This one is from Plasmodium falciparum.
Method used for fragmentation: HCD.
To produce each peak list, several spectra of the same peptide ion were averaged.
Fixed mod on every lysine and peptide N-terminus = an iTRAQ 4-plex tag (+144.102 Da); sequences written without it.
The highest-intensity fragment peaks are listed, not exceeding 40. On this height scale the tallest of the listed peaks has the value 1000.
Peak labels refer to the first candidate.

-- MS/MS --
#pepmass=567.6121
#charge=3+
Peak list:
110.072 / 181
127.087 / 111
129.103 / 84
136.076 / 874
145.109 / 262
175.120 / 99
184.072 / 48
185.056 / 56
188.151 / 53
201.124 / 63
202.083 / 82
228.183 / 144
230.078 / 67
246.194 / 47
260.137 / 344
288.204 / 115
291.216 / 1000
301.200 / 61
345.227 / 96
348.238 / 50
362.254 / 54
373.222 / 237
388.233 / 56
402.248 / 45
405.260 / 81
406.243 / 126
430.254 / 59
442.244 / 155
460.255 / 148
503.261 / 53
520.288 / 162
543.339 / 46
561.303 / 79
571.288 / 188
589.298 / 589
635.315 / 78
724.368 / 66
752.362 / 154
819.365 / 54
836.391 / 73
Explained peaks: y1 291.216 | y2 406.243 | y3 520.288 | y4 635.315 | y6 836.391 | b1 260.137 | b2 373.222 | b3 460.255 | b4 589.298 | b5 752.362 | y2-18 388.233 | y3-17 503.261 | y6-17 819.365 | b3-18 442.244 | b4-18 571.288 | a2 345.227 | a4 561.303 | a5 724.368 | internal SN-18 184.072 | internal IS 201.124 | internal SN 202.083 | internal ND 230.078 | immonium Y 136.076 | tag ion 145.109
ID: DISEYISNDNDK, very high, 99%
Bond coverage: 10 of 11